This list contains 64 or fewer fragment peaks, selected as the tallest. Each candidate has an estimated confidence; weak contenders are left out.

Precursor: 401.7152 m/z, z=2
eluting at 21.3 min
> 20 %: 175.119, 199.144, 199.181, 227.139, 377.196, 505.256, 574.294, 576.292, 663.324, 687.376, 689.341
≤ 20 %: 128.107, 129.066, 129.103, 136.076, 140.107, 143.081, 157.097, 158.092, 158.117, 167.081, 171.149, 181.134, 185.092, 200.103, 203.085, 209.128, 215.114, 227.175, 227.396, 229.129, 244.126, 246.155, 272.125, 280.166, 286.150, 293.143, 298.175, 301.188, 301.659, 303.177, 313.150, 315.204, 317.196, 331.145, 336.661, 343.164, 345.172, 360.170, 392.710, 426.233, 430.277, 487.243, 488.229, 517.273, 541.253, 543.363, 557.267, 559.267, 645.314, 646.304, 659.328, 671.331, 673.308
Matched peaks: {"b1": 140.107, "y1-NH3": 158.092, "y1": 175.119, "a2": 199.144, "int(AQ)": 200.103, "int(MA)": 203.085, "b2-H2O": 209.128, "b2": 227.139, "y2-NH3": 229.129, "y2": 246.155, "b3-H2O": 280.166, "b3": 298.175, "int(AQM)": 331.145, "y3-NH3": 360.170, "y3": 377.196, "precursor-H2O(2+)": 392.710, "b4": 426.233, "y4-H2O": 487.243, "y4-NH3": 488.229, "y4": 505.256, "y5-NH3": 559.267, "y5": 576.292, "y6-H2O": 645.314, "y6": 663.324}
Top candidate: (+26)-LSAQMAR
Assignment confidence: fairly confident, 85%
Could also be: none found
Calculated monoisotopic mass: 801.4167 Da
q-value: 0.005

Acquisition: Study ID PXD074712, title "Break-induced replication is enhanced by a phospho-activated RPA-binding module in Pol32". Organisms in this study: Escherichia coli and Saccharomyces cerevisiae. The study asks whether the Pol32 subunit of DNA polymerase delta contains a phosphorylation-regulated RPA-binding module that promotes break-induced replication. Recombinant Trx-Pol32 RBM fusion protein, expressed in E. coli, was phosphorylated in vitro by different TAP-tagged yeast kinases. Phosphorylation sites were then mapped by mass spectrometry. The sample: material: recombinant Trx-Pol32 RBM (aa 248-264) fusion protein expressed in E. coli; treatment: in vitro kinase reaction with TAP-tagged Cdc7. Proteins were subjected to digestion with trypsin. Setup: Orbitrap Exploris 480, HCD.